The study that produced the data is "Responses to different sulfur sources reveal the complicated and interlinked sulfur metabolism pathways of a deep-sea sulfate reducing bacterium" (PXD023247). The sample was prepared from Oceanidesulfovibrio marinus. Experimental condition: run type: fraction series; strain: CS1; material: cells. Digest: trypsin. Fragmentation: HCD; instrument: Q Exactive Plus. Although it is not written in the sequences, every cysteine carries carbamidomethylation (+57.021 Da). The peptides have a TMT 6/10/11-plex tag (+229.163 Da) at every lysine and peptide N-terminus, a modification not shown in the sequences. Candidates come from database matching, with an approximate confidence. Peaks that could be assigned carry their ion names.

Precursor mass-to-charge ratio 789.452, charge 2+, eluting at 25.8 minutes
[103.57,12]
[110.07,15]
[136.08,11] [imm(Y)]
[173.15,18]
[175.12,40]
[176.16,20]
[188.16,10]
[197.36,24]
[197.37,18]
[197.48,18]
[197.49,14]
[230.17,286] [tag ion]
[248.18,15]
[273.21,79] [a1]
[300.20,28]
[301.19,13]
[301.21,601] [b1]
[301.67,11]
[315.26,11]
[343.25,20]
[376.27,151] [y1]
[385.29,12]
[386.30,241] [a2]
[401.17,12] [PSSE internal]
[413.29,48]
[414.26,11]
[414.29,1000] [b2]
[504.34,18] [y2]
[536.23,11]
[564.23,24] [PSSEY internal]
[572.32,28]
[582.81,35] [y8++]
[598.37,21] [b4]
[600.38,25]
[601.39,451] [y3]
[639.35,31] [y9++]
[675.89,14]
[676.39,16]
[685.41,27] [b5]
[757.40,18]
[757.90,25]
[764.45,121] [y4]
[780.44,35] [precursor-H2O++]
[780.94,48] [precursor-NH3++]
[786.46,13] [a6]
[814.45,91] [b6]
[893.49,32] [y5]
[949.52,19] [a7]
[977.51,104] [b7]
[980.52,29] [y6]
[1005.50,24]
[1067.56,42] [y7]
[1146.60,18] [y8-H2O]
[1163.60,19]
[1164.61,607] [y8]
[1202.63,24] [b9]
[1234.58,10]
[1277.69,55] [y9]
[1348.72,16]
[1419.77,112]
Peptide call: AIPSSEYPQK
Confidence in the match: 99%
Modified residues: only the fixed ones | Elemental formula: C66[13C]8H118N14[15N]2O21 | Matched intensity: 86% | Bonds covered: 9 of 9 | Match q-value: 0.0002 | Order not fixed by the main ion series: none